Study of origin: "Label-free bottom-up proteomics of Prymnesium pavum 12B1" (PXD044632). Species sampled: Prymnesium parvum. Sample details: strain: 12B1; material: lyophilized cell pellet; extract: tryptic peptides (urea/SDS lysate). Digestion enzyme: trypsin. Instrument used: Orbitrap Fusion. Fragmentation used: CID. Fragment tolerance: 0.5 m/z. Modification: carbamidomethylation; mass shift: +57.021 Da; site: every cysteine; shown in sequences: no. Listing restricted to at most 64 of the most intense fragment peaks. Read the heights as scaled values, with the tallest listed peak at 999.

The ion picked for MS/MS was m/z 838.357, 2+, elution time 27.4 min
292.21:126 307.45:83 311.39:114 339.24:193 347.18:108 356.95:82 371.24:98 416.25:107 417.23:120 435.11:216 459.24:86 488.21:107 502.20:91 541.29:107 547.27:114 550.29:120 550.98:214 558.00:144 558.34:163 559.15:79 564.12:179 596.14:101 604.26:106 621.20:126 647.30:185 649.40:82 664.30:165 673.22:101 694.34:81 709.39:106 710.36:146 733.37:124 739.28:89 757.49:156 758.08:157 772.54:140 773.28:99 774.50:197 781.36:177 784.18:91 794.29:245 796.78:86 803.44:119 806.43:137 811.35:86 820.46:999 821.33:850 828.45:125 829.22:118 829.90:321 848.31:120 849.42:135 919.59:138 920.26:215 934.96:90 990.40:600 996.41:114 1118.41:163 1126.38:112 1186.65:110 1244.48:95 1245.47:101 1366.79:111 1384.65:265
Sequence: SQENVQAADADDGEAR [0.99]
Mods: none | Elemental formula: C64H102N22O31 | Calculated monoisotopic mass: 1674.7081 Da | Matched intensity: 22% | Backbone bonds with an ion: 8 of 15 | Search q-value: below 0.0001 | From protein: HECT-type E3 ubiquitin transferase (AB1Y20_019098, A0AB34JQR4) | Residues: 1244-1259 | Organism: Prymnesium parvum | Measured neutral mass: 1674.699 Da | Residues whose order the peaks leave open: S1-N4, A10-D11, G13-R16
Ion assignments: 459.24 b4, 541.29 b5-NH3, 547.27 y5, 558.34 b5, 559.15 b5 M+1, 733.37 y7, 739.28 b7-H2O, 757.49 b7, 811.35 b8-NH3, 828.45 b8, 848.31 y8, 919.59 y9, 990.40 y10, 996.41 b10-H2O, 1118.41 y11, 1244.48 b12